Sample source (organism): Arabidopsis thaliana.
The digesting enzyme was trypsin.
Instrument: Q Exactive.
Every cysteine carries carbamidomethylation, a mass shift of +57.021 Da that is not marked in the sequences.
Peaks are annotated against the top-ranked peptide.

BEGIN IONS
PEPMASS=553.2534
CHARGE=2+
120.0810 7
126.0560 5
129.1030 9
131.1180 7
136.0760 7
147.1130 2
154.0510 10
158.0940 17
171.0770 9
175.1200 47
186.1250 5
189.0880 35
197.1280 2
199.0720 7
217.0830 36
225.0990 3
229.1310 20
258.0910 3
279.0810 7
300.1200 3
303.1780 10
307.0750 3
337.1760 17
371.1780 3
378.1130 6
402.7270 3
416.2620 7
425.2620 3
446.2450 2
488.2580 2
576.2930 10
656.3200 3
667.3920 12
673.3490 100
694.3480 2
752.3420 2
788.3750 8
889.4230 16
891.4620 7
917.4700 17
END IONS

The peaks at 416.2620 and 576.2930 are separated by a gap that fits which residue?
The residue mass of cysteine (C) with carbamidomethylation is 160.0306, which matches the gap of 160.0310.

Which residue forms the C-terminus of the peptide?
Arginine (R)

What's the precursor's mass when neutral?
1104.492 Da [(m/z − 1.00728) × 2].

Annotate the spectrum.
175.12 y1 +R; 303.18 y3 +AG; 416.26 y4 +I; 576.29 y5 +C; 673.35 y6 +P; 337.18 y6(2+); 788.38 y7 +D; 889.42 y8 +T; 217.08 b2 +SE; 158.09 y1-17; 656.32 y6-17; 199.07 b2-18; 300.12 b3-18; 189.09 a2; 258.09 PC internal; 371.18 PCI internal

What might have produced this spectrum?
SETDPCIAGR (prob. 0.99)